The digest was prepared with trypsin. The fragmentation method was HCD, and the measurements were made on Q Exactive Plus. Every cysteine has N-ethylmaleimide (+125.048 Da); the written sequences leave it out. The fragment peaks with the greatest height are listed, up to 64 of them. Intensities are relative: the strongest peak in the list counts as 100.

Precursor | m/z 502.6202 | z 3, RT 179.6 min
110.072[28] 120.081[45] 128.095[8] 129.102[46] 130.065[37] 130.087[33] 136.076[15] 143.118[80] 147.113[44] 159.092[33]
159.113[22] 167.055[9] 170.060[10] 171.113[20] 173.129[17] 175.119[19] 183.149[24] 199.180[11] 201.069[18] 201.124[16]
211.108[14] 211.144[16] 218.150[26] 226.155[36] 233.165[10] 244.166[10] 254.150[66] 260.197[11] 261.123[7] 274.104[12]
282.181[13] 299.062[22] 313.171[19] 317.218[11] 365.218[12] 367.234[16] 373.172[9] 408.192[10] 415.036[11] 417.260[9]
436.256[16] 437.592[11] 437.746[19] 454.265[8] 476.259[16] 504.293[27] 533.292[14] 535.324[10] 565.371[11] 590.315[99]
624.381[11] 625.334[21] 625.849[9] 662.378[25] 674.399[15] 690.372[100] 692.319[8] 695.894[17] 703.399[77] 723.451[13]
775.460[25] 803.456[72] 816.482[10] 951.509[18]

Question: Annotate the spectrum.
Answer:
y1 +K	147.113
y2 +A	218.150
y3 +V	317.218
y3 2+	159.113
y5 +SE	533.292
y6 +G	590.315
y7 +L	703.399
y8 +L	816.482
b3 +RLF	417.260
b4 +S	504.293
b5 +W	690.372
b6 +L	803.456
y1-H2O	129.102
y1-NH3	130.087
y2-NH3	201.124
a5	662.378
a6	775.460
internal LG-CO	143.118
internal LG	171.113
internal GSE	274.104
internal GSEV	373.172
F immonium	120.081
W immonium	159.092

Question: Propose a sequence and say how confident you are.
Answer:
1. RLFSWLLGSEVAK | very high, 99%

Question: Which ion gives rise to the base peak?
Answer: For m/z 690.372, the assignment is b5: the first 5 residues (RLFSW), charge 1+.

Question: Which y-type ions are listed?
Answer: y1, y2, y3, y5, y6, y7 and y8.